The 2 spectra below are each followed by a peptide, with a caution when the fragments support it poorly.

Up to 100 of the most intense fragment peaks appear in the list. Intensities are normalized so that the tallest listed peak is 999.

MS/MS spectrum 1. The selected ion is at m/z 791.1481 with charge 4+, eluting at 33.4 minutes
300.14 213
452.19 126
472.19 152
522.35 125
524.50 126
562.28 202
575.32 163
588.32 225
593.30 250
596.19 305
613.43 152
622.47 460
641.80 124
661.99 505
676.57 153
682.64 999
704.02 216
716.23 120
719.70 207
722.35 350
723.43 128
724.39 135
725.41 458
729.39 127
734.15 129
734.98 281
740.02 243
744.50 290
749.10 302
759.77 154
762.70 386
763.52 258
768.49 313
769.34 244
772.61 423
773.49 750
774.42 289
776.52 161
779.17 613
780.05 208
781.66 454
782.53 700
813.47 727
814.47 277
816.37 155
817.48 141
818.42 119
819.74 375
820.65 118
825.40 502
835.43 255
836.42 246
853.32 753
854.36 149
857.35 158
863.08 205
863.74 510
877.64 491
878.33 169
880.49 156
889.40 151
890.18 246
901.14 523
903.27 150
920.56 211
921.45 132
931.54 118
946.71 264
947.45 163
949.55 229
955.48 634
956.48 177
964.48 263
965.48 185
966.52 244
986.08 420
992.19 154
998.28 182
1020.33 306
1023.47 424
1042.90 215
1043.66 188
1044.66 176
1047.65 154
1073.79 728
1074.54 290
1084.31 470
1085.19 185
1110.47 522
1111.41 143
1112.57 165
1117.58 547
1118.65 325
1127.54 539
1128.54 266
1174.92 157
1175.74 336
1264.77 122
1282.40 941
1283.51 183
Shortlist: {"GLQYLLEKGDYKDNSDFGAPHPQVQSVR": 0.99}
What each peak is:
- 588.32: y5
- 716.23: y6
- 813.47: y7
- 1047.65: y9
- 524.50: y9²⁺
- 1175.74: y11
- 661.99: y12²⁺
- 877.64: y16²⁺
- 1023.47: y18²⁺
- 682.64: y18³⁺
- 782.53: y21³⁺
- 825.40: y22³⁺
- 901.14: y24³⁺
- 955.48: y25³⁺
- 575.32: b5
- 1117.58: b10
- 863.08: b15²⁺
- 920.56: b16²⁺
- 762.70: y14²⁺ or b13²⁺
- 819.74: b14²⁺ or y15²⁺
- 814.47: y7 13C

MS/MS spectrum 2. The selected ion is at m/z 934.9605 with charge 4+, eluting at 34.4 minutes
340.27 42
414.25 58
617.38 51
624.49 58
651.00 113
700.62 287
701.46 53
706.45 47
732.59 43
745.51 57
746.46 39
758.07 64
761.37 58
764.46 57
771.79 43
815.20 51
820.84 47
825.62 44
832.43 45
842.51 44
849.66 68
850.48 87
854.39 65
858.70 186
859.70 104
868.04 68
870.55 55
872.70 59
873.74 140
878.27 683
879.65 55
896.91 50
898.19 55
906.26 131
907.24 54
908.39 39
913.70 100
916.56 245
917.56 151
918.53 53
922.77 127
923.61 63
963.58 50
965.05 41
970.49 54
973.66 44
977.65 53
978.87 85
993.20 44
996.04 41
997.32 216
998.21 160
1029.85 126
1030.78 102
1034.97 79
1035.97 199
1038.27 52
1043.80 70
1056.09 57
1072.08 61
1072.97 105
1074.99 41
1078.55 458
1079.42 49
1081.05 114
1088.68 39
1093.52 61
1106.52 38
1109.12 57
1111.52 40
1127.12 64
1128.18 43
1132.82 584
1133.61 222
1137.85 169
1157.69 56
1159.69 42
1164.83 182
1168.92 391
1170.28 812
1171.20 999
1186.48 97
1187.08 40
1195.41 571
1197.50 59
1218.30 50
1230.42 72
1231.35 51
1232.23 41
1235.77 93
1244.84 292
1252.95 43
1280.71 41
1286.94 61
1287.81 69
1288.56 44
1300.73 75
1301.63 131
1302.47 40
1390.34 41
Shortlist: none found

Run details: The sample derives from Rattus norvegicus. Conditions of this sample: strain: Brown Norway; material: retina. Proteins were proteolysed with trypsin. The measurements were made on LTQ Orbitrap Velos. Expect fragment mass errors of up to 0.5 m/z.